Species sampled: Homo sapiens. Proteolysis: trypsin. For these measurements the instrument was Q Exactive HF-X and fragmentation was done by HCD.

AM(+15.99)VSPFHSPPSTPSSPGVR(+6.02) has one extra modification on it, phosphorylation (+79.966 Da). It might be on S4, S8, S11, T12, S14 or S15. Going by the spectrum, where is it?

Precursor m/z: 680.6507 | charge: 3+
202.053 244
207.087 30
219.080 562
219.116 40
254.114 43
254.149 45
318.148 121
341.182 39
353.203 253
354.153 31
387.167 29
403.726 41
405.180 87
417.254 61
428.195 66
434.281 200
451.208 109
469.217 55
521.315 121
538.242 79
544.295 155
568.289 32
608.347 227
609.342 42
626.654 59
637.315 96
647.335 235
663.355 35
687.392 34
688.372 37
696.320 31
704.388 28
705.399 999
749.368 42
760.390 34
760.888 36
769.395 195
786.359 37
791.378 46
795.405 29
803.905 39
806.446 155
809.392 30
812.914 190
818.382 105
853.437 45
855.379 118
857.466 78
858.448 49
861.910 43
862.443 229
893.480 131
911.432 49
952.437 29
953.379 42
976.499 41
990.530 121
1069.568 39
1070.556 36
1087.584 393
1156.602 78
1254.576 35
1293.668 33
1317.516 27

y11 2+ at 544.295, y9 at 893.480 and y11 at 1087.584 can be explained by S8 but not by S11. For b4 at 405.180, b7 at 786.359 and y15 2+ at 818.382, S8 gives a match and placement on S4 gives none. A modification at S8 accounts for y11 2+ at 544.295, y8 at 806.446 and y11 at 1087.584, whereas one at T12 does not. Site = S8; peptide = AM(+15.99)VSPFHS(+79.97)PPSTPSSPGVR(+6.02).

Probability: 0.99
Annotated peaks:
ion	m/z
y7	705.40
b2	219.08
y11	1087.58
y7 2+	353.20
y13-H3PO4 2+	647.34
y17-H3PO4 2+	862.44
y6	608.35
y4	434.28
y15-H3PO4 2+	769.40
y16-H3PO4 2+	812.91
y11 2+	544.30
y8	806.45
y9	893.48
y5	521.32
y10	990.53
b3	318.15
b8-H3PO4	855.38
y15 2+	818.38
b4	405.18
y12-H3PO4	1156.60
b8-H3PO4 2+	428.20
y4-NH3	417.25
int. SPFH	469.22
y17 2+	911.43
b3-CH4SO	254.15
y8 2+	403.73
y11-H2O	1069.57
b4-CH4SO	341.18
y7-NH3	688.37
b7	786.36
y11-NH3	1070.56
y12	1254.58
y7-H2O	687.39
y13-H3PO4	1293.67
y13 2+	696.32
b4-H2O	387.17
b9-H3PO4	952.44